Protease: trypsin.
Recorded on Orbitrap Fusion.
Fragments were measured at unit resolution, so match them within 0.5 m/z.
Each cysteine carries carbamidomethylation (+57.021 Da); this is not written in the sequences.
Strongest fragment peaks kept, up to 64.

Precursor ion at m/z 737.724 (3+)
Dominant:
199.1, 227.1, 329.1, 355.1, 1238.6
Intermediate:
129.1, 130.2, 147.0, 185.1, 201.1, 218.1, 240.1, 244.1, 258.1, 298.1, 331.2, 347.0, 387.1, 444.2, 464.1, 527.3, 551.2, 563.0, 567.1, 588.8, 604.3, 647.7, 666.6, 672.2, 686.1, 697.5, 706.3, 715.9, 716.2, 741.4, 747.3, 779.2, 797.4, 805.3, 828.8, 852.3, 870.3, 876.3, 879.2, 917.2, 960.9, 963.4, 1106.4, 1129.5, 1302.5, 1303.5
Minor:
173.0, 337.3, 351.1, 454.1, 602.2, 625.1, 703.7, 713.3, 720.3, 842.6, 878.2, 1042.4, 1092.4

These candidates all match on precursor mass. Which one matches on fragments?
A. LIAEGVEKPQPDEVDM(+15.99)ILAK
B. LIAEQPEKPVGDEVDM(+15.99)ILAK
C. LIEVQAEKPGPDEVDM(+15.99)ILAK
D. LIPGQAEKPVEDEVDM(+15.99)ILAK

Answer: B
b and y ions that find a matching peak: 10 for A, 13 for B, 11 for C and 9 for D.

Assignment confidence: 99%
Identified fragments:
a2: 199.1
b2: 227.1
y12: 1302.5
y1-H2O: 129.1
y6: 706.3
y2-NH3: 201.1
b3: 298.1
y12 M+1: 1303.5
y3: 331.2
y15^2: 828.8
a5: 527.3
y1: 147.0
y13^2: 716.2
y2: 218.1
y4: 444.2
y7: 805.3
y10: 1106.4
b13^2: 703.7